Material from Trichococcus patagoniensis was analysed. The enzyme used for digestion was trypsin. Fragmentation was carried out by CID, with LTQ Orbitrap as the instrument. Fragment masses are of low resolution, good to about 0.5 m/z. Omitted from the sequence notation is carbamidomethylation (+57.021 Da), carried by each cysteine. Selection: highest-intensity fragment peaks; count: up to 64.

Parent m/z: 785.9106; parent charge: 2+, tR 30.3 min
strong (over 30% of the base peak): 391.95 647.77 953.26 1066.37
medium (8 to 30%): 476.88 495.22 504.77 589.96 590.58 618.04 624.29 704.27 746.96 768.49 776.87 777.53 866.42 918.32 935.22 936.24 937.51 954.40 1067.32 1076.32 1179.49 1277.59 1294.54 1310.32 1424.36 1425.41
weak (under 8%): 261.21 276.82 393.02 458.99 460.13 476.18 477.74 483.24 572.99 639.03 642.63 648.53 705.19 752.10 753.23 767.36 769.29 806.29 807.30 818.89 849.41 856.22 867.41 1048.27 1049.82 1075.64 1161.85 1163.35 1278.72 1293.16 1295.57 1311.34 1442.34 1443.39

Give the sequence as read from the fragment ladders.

With m/z 785.9106 and charge 2+, the precursor has a neutral mass of 1569.807 Da.

In the y series, reading runs from the C-terminus and begins at water plus a proton (19.018):
y2 261.21: +242.19 = possibly E + L/I, or K/Q + N (order not shown)
y4 495.22: +234.01 = possibly A + Y, or F + S, or H + P, or M(+15.99) + S (order not shown)
y5 624.29: +129.07 = E
y6 752.10: +127.81 = K/Q
y7 866.42: +114.32 = N
y8 953.26: +86.84 = S
y9 1066.37: +113.11 = L/I
y10 1179.49: +113.12 = L/I
y11 1294.54: +115.05 = D
Step from the final y ion to the whole peptide (MH+): 276.27 = possibly E + F, or E + M(+15.99), or L/I + Y (order not shown)

b-ion ladder, read starting at the N-terminus, from a single proton (1.007):
b2 276.82: +275.81 = possibly E + F, or E + M(+15.99), or L/I + Y (order not shown)
b3 391.95: +115.13 = D
b5 618.04: +226.09 = possibly E + P, or L/I + L/I (order not shown)
b ion 1076.32: +458.28 = unidentified residues
b ion 1163.35: +87.03 = S
b ion 1310.32: +146.97 = F
b ion 1424.36: +114.04 = N
Remaining mass between the last b ion and MH+ - H2O: 128.44 = K/Q

Putting the steps together: [275.81 Da]DLLSN(K/Q)ESFN(K/Q). This is not a full sequence. Read L as L or I.

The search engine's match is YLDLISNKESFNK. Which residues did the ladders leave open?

The gap of 275.81 is YL, calculated 276.147.
Whole peptide: calculated 1569.804 Da, measured 1569.807.

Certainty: 0.99
Peak assignments:
- 261.21: y2 +NK
- 495.22: y4 +SF
- 624.29: y5 +E
- 752.10: y6 +K
- 866.42: y7 +N
- 953.26: y8 +S
- 1066.37: y9 +I
- 1179.49: y10 +L
- 590.58: y10^2+
- 1294.54: y11 +D
- 647.77: y11^2+
- 704.27: y12^2+ +L
- 276.82: b2 +YL
- 391.95: b3 +D
- 618.04: b5 +LI
- 1076.32: b9
- 1163.35: b10 +S
- 1310.32: b11 +F
- 1424.36: b12 +N
- 935.22: y8-18
- 936.24: y8-17
- 1277.59: y11-17
- 776.87: precursor-18^2+
- 777.53: precursor-17^2+
- 393.02: b3 iso1
- 753.23: y6 iso1
- 867.41: y7 iso1
- 954.40: y8 iso1
- 1067.32: y9 iso1
- 1278.72: y11-17 iso1
- 1295.57: y11 iso1
- 1311.34: b11 iso1